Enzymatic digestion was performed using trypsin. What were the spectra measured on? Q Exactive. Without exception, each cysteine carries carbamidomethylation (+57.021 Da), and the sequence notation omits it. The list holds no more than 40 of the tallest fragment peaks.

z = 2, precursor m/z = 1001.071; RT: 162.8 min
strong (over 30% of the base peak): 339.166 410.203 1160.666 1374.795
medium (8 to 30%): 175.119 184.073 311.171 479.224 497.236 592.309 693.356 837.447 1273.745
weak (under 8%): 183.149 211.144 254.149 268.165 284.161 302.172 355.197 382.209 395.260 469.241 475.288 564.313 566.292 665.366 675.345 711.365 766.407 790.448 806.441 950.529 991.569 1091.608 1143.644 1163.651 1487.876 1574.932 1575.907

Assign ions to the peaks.
y1 +R 175.119
y4 +YLD 566.292
y5 +V 665.366
y6 +T 766.407
y7 +A 837.447
y8 +I 950.529
y10 +PL 1160.666
y11 +L 1273.745
y12 +T 1374.795
y13 +I 1487.876
y10-NH3 1143.644
b3-NH3 339.166
b4-NH3 410.203
b5-NH3 497.236
b7-NH3 711.365
int. LP-CO 183.149
int. LP 211.144
int. SIT-H2O 284.161
int. SIT 302.172

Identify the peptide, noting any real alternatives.
QNLASITLPLIATVYLDR [0.99]

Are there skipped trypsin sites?
No missed sites.